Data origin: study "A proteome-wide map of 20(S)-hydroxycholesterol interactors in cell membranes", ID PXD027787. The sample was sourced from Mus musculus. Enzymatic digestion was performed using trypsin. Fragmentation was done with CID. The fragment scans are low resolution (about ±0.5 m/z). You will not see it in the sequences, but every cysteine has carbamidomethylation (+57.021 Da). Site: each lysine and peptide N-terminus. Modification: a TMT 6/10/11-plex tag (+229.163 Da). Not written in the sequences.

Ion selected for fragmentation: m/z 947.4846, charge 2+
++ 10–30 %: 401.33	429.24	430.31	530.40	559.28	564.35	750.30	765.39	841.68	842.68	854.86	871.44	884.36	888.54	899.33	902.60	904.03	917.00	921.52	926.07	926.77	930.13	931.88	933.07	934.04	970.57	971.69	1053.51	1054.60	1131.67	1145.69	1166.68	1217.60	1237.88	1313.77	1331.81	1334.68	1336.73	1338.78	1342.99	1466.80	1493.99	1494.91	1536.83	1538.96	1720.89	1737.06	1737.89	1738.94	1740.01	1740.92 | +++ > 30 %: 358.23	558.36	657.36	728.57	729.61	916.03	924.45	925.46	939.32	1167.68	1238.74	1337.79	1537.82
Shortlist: {"QAEVAIECSIYPER": "99%"}
Theoretical neutral mass: 1892.9505 Da; Precursor mass error: +2.2 ppm; Explained intensity: 32%; Bonds covered: 10 of 13; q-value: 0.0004; Source protein: Phosphatidylinositol 4-kinase type 2-alpha (Pi4k2a, Q2TBE6); Residues: 116-129; Organism: Mus musculus; Order not shown by the fragments: C8-S9, P12-R14
Annotation: 358.23: b1, 401.33: y3 or a2, 429.24: b2, 530.40: a3, 558.36: b3, 559.28: b3 M+1, 564.35: y4, 657.36: b4, 728.57: b5, 841.68: b6, 924.45: y7, 970.57: b7, 1053.51: y8, 1166.68: y9, 1217.60: b9, 1237.88: y10, 1313.77: b10-NH3, 1336.73: y11, 1493.99: b11, 1536.83: y13